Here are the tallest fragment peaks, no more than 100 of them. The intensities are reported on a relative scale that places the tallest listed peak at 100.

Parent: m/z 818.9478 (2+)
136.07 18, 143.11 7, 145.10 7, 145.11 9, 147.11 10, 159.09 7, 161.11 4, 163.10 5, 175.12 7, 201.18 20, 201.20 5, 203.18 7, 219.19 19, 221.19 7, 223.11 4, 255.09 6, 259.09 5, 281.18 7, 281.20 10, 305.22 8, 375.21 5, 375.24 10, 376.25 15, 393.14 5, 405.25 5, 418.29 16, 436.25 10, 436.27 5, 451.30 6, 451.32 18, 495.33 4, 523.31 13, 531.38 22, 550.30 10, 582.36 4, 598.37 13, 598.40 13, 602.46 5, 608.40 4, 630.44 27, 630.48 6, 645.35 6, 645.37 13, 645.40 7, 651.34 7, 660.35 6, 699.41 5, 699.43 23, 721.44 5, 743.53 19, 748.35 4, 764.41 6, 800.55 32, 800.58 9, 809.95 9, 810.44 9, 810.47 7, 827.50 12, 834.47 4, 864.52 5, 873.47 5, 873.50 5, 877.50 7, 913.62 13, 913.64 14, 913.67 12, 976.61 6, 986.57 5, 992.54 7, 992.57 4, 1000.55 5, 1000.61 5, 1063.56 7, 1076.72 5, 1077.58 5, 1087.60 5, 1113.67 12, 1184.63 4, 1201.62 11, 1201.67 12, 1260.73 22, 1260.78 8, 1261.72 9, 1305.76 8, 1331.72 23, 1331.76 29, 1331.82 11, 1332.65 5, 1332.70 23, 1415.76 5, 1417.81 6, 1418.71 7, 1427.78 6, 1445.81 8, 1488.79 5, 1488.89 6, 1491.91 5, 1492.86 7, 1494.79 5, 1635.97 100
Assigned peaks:
y1 +R: 175.12
y6: 645.37
y8 +LD: 873.47
y9 +I: 986.57
y10 +T: 1087.60
y11 +N: 1201.67
b1 +(+304.21)-M: 436.25
b2 +N: 550.30
b3 +T: 651.34
b4 +I: 764.41
b5 +L: 877.50
b6 +D: 992.54
b7 +A: 1063.56
y11-NH3: 1184.63
parent-H2O(2+): 809.95
parent-NH3(2+): 810.44
Interpretation: (+304.21)-MNTILDALTNAR (prob. 90%)
Modified residues: an iTRAQ 8-plex tag on the N-terminus; Elemental formula: C62[13C]7H121N20[15N]O22S; Theoretical neutral mass: 1635.8921 Da; Precursor error: -6.7 ppm; Explained intensity: 12%; Bond coverage: 8 of 11; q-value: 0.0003; Source protein: Uncharacterized protein (TEU_02860, A0A097QSD5); Location: 1-12; Neutral mass: 1635.881 Da; Residues the ladder does not order: L8-A11

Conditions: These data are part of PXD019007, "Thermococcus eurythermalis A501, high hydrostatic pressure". Origin (species): Thermococcus eurythermalis. Conditions of this sample: strain: A501; material: cells; medium: Thermococcales rich medium; genome: CP008887-CP008888. Cleavage enzyme: trypsin. Note that the instrument was TripleTOF 5600.